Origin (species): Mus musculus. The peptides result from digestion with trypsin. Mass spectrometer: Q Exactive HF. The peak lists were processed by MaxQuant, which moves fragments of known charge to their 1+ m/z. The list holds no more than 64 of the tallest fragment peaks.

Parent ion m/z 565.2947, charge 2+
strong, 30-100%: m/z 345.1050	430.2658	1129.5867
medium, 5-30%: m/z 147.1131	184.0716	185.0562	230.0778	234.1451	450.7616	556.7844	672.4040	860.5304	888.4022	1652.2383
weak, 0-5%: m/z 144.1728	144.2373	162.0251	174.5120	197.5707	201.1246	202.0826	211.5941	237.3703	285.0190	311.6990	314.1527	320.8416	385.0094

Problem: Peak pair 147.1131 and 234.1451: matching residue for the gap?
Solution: The distance between the peaks is 87.0320, which fits the residue mass of serine (S), 87.0320.

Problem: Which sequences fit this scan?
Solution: {"NDDLNKPVSK": "very high, 99%"}

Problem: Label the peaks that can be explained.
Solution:
y1: 147.11
a2: 202.08
b2: 230.08
y2: 234.15
b3: 345.11
y4: 430.27
y8++: 450.76
precursor-NH3++: 556.78
y6: 672.40
precursor: 1129.59

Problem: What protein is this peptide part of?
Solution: Sister chromatid cohesion protein PDS5 homolog A (Pds5a, Q6A026), residues 1283 to 1292.